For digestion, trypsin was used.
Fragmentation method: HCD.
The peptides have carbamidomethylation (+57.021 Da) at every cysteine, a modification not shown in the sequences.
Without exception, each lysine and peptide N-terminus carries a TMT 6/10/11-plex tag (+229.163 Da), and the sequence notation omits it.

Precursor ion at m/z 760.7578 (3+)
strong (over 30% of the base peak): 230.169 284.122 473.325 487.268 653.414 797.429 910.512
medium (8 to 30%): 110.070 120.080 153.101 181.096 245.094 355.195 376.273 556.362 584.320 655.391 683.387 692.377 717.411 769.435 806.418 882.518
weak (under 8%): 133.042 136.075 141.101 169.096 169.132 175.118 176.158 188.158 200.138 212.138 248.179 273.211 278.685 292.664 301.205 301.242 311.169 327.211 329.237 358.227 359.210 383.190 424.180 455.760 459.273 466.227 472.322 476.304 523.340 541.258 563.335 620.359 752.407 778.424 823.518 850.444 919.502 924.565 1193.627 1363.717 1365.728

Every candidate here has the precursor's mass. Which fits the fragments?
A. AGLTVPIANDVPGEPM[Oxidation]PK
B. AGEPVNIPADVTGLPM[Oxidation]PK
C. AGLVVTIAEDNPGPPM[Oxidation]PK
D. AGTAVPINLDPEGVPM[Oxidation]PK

B, which is AGEPVNIPADVTGLPM[Oxidation]PK. Series b and y, matched ions: 7 for A, 13 for B, 8 for C and 8 for D.

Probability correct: 99%
Ion assignments:
797.429	b6
473.325	y2
653.414	y4-CH4SO
487.268	b3
230.169	tag ion
284.122	internal GEP
910.512	b7
717.411	y4
376.273	y1
683.387	b5
882.518	a7
245.094	internal PM[Oxidation]
769.435	a6
584.320	b4
655.391	a5
556.362	y3-CH4SO
459.273	a3
359.210	y4++
169.096	internal PA
311.169	internal PVN
1193.627	b10
141.101	internal PA-CO
301.205	b1
383.190	internal GEPV
924.565	y7-CH4SO
620.359	y3
823.518	y6-CH4SO
358.227	b2
273.211	a1
327.211	y4-CH4SO++
541.258	internal PADVTG